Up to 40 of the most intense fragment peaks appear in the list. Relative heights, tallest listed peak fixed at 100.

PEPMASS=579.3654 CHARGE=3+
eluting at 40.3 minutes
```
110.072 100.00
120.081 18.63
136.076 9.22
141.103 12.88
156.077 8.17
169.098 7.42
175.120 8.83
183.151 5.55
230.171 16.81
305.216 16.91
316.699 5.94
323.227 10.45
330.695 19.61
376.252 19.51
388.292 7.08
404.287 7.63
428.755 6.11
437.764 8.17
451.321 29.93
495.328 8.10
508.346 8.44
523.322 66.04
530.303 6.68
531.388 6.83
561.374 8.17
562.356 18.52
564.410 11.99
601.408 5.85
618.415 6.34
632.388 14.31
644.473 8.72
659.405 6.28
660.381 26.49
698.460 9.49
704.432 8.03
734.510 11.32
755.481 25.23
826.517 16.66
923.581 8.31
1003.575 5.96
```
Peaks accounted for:
110.072 → Imm-H
120.081 → Imm-F
305.216 → intact tag
330.695 → b_3++
376.252 → b_1+
428.755 → b_5-H2O++
437.764 → b_5++
451.321 → y_1+
495.328 → a_2+
523.322 → b_2+
530.303 → b_7++
564.410 → y_2+
632.388 → a_3+
660.381 → b_3+
734.510 → y_4+
Plausible peptides: {"[+304.2071]-AFHITQGLLK[+304.2071]": "confident, 99%"}
Calculated monoisotopic mass: 1735.0642 Da; Error: +5.9 ppm; Intensity explained: 60%; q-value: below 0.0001; Taxon: Mus musculus; Neutral mass: 1735.074 Da

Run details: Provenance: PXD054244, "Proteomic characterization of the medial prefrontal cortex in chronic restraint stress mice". The sample was sourced from Mus musculus. Medial prefrontal cortex lysed in SDS buffer with protease inhibitors, reduced with DTT, alkylated with iodoacetamide, acetone precipitated, digested, TMT labelled; LC-MS/MS on Orbitrap Fusion Lumos. Experimental condition: material: medial prefrontal cortex. Proteins were proteolysed with trypsin. Source instrument: Orbitrap Fusion Lumos.